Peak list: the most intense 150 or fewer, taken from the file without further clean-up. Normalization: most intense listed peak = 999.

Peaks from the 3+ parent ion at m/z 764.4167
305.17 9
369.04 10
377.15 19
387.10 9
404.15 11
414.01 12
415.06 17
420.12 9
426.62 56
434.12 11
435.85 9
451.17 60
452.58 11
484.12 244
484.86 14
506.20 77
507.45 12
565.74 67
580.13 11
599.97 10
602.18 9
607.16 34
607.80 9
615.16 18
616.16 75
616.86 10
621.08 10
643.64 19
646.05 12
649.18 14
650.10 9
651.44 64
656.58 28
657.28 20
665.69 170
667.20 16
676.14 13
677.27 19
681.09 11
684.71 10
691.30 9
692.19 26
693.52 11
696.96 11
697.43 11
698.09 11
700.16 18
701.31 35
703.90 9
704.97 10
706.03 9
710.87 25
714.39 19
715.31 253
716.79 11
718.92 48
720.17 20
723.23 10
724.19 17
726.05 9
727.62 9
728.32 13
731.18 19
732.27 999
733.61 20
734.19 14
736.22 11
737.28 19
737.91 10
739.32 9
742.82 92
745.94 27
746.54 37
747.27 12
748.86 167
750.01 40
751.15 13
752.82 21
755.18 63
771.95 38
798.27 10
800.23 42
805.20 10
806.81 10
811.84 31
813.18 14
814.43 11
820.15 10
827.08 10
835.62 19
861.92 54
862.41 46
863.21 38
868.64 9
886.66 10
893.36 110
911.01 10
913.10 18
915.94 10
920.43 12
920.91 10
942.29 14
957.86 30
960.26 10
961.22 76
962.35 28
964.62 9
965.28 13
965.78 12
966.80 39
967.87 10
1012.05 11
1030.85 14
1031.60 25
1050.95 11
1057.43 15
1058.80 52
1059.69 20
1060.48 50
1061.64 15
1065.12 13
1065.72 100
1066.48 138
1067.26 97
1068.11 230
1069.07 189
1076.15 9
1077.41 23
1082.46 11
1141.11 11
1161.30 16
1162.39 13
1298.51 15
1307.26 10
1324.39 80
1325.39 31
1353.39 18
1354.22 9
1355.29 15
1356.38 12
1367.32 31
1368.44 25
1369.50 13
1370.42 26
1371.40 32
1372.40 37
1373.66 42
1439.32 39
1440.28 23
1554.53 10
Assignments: 506.20 = y4, 692.19 = y6 +AD, 748.86 = y7 +G, 961.22 = y9 +VL, 1060.48 = y10 +V, 1324.39 = y12 +YT, 1439.32 = y13 +D, 426.62 = b2²⁺ +(tmtpro)-K(tmtpro)D, 484.12 = b3²⁺ +D, 565.74 = b4²⁺ +Y, 616.16 = b5²⁺ +T, 665.69 = b6²⁺ +V, 715.31 = b7²⁺ +V, 771.95 = b8²⁺ +L, 800.23 = b9²⁺ +G, 893.36 = b11²⁺ +AD, 957.86 = b12²⁺ +E, 1058.80 = b14²⁺ +TT, 732.27 = y7-NH3, 750.01 = y7 iso1, 962.35 = y9 iso1, 1061.64 = y10 iso1, 1325.39 = y12 iso1, 1440.28 = y13 iso1
Peptide: (tmtpro)-K(tmtpro)DDYTVVLGADETTR
Est. probability: 0.99
Mods: a TMTpro tag on the N-terminus and a TMTpro tag on K1
Calculated mass: 2290.2302 Da
Matched intensity: 49%
Cleavages seen: 11 of 14
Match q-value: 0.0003
Species: Bacillus phage
Order not fixed by the main ion series: K1-D2, A10-D11

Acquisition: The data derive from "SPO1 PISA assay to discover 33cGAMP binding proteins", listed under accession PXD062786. organism=Bacillus phage SPO1. Recorded for this sample: material: phage-infected cell lysate; extract: soluble protein after heat treatment (PISA); multiplexed conditions: buffer control, 3′3′-cGAMP 200 µM, 3′3′-cGG 200 µM; heat gradient 48–58 °C. The digestion used trypsin. Fragmentation by CID; spectra measured on Orbitrap Eclipse. The fragment scans are low resolution (about ±0.5 m/z).